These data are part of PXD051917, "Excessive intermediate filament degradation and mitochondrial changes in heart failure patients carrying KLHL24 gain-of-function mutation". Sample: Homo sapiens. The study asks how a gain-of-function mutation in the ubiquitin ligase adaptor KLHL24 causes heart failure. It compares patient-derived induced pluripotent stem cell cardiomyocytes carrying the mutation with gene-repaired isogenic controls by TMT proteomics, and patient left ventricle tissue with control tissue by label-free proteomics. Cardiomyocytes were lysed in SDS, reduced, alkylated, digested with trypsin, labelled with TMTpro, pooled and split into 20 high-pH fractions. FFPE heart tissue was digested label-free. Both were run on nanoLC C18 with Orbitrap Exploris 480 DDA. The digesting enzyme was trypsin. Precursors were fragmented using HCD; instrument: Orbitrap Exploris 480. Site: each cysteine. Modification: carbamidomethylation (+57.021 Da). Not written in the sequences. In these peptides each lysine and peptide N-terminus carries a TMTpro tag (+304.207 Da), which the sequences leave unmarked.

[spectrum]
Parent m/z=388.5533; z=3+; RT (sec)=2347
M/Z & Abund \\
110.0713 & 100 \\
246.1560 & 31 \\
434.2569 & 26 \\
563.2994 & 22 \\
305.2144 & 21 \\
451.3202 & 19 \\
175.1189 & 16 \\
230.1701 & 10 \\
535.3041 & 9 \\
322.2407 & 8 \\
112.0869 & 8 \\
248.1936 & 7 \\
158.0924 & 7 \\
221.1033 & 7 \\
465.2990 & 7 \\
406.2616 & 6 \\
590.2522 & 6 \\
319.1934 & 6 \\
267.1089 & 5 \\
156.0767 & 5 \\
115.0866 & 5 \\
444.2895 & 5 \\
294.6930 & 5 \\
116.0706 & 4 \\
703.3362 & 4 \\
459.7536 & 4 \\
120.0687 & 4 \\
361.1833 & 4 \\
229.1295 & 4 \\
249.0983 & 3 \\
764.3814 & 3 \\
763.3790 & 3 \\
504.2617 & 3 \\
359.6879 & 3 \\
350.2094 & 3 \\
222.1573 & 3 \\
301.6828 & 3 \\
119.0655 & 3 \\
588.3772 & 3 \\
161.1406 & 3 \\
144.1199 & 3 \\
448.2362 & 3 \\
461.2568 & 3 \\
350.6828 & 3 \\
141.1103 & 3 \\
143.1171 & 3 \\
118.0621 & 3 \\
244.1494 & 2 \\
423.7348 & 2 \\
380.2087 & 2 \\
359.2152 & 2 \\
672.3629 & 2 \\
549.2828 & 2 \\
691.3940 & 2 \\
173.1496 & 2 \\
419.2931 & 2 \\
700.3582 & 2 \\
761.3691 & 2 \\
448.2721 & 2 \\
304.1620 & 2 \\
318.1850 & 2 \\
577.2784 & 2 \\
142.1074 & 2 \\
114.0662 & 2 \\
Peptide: RLGGDDAR (0.99)
PTMs: only the fixed ones
Molecular formula: C41[13C]7H83N15[15N]2O16
Theoretical neutral mass: 1162.6379 Da
Error: +0.1 ppm
Share of listed intensity explained: 23%
Cleavages seen: 5 of 7
Neutral mass: 1162.638 Da
Peak annotations:
112.0869: immonium R-NH3
158.0924: y1-NH3
175.1189: y1
229.1295: y2-NH3
246.1560: y2
305.2144: cleaved tag
361.1833: y3
459.7536: b6++
590.2522: y6
703.3362: y7